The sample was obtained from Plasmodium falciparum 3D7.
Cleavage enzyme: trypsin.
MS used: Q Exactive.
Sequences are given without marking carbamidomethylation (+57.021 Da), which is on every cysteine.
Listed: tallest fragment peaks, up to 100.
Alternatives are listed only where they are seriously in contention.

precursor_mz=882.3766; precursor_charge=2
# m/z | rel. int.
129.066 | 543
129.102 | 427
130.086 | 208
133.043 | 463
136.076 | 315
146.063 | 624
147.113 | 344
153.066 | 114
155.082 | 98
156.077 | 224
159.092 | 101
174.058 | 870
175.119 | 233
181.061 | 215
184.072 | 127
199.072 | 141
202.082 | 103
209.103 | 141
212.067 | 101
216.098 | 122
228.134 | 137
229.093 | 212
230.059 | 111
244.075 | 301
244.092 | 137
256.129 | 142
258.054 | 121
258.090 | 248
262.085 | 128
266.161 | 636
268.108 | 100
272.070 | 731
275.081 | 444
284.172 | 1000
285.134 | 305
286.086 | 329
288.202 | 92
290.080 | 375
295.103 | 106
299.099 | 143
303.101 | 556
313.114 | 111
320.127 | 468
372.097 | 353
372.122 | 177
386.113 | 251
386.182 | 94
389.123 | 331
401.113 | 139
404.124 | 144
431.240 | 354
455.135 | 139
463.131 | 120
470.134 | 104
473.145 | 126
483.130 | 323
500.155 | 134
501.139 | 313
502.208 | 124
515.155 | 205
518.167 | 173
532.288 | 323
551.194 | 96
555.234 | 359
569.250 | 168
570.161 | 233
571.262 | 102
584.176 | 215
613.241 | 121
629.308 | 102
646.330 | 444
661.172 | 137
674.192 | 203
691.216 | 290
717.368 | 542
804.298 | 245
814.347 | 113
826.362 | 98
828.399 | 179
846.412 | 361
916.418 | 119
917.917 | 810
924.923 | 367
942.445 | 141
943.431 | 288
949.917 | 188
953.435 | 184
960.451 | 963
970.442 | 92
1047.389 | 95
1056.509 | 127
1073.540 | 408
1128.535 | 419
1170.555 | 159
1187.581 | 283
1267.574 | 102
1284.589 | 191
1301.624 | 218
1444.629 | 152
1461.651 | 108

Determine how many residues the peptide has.
It contains 14 residues.

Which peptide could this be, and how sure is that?
- [Acetyl]-MECNNLNEANTFHK	confident

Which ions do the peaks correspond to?
129.102 y_1-H2O, 130.086 y_1-NH3, 133.043 immonium C(cam), 146.063 a_1, 147.113 y_1, 174.058 b_1, 266.161 y_2-H2O, 284.172 y_2, 303.101 b_2, 386.113 internal-ECN-H2O, 386.182 internal-TFH, 389.123 internal-CNN, 404.124 internal-ECN, 431.240 y_3, 463.131 b_3, 502.208 internal-CNNL, 518.167 internal-ECNN, 532.288 y_4, 629.308 y_5-NH3, 646.330 y_5, 674.192 b_5-NH3, 691.216 b_5, 717.368 y_6, 804.298 b_6, 828.399 y_7-H2O, 846.412 y_7, 942.445 y_8-H2O, 943.431 y_8-NH3, 960.451 y_8, 1047.389 b_8, 1056.509 y_9-NH3, 1073.540 y_9, 1170.555 y_10-NH3, 1187.581 y_10, 1284.589 y_11-NH3, 1301.624 y_11, 1444.629 y_12-NH3, 1461.651 y_12

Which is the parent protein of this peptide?
Mediator of RNA polymerase II transcription subunit 4, putative (PF3D7_1465200, Q8IKI6), residues 1 to 14.